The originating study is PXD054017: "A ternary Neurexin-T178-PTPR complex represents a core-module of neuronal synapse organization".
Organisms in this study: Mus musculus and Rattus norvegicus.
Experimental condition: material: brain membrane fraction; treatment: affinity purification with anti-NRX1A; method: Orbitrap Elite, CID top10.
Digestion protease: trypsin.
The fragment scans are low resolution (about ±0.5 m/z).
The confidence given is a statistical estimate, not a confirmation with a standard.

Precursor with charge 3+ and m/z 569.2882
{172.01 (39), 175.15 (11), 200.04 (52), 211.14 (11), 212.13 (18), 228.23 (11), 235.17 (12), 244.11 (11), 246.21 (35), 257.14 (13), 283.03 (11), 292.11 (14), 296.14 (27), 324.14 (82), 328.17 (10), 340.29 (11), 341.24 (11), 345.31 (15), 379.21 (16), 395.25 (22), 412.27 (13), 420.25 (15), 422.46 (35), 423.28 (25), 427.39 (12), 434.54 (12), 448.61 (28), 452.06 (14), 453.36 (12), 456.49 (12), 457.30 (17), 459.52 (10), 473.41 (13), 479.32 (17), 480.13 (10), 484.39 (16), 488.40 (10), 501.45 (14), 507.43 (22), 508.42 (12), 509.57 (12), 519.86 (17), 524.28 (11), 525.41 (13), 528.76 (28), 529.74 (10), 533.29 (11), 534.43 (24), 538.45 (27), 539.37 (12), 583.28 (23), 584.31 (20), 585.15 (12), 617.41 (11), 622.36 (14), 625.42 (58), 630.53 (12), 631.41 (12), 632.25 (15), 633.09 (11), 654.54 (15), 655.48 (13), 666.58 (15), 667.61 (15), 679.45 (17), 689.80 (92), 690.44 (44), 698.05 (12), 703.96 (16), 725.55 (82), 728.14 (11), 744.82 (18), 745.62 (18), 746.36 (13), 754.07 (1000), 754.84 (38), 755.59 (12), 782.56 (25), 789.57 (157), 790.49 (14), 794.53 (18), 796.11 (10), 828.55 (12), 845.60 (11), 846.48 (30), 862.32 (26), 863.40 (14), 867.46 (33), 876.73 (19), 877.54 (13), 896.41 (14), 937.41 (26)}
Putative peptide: (+57.02)-AAGAEEYAQQEVVKR (confidence 80%)
Observed mass: 1704.843 Da
What each peak is:
y10 2+: 625.42
y11 2+: 689.80
y12 2+: 725.55
y13 2+: 754.07
y14 2+: 789.57
b2: 200.04
a2: 172.01